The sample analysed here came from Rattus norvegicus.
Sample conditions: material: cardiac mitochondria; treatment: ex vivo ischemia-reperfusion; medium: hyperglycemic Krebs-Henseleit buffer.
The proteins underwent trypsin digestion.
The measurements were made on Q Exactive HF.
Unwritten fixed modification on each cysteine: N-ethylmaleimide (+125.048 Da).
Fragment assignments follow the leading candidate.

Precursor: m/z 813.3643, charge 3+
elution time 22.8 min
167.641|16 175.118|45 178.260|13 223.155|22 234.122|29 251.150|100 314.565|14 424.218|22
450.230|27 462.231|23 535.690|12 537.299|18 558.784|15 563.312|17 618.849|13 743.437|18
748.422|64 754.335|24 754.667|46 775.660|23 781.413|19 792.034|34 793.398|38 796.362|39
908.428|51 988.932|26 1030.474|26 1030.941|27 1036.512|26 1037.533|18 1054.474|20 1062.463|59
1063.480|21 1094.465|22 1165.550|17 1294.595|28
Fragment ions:
mz,ion
175.118,y1
223.155,a2
251.150,b2
450.230,y4
563.312,y5
793.398,y7
908.428,y8
1036.512,y9
1062.463,y18-64^2+
1094.465,y18^2+
1165.550,y10
1294.595,y11
Assignment: LHM(ox)DM(ox)ENLQEEKDTEISSTR [90%]
PTMs: oxidation on M3 and oxidation on M5
Calculated monoisotopic mass: 2437.0737 Da
Precursor mass error: -1.1 ppm
Bonds covered: 9 of 19
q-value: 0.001
Protein's organism: Rattus norvegicus